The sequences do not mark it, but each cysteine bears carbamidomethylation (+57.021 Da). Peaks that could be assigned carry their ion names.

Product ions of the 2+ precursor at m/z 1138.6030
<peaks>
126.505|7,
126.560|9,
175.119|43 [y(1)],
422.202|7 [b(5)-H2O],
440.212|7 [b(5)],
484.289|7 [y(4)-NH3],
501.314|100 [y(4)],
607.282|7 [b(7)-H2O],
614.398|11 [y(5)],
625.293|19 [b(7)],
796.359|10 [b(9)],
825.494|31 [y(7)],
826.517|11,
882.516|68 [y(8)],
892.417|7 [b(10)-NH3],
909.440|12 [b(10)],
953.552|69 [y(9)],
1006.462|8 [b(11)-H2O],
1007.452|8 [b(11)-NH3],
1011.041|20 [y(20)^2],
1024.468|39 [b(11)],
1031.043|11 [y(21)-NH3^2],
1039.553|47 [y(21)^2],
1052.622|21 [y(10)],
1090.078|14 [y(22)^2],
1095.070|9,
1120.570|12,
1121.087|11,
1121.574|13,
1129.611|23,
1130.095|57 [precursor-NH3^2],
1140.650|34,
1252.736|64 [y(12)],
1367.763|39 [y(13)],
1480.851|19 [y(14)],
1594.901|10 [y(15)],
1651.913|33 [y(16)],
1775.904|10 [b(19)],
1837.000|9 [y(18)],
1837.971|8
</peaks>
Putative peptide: PTGPSGQGNLDISVAGPNIPTKR
Confidence: 99%
Molecular formula: C97H162N30O33; Calculated mass: 2275.1921 Da; Backbone bonds with an ion: 16 of 22; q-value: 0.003

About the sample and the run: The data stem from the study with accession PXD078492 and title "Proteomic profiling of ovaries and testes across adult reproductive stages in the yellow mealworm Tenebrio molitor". Sample species: Tenebrio molitor. The study profiles the proteomes of adult yellow mealworm gonads to follow reproductive ageing. Ovaries and testes were taken from one eclosion cohort at 1, 20 and 50 days after eclosion: newly emerged adults, peak oviposition and post-peak. Sample conditions: material: ovary; time: 1 days post-eclosion. Digestion protease: trypsin. Measured on Q Exactive HF (HCD).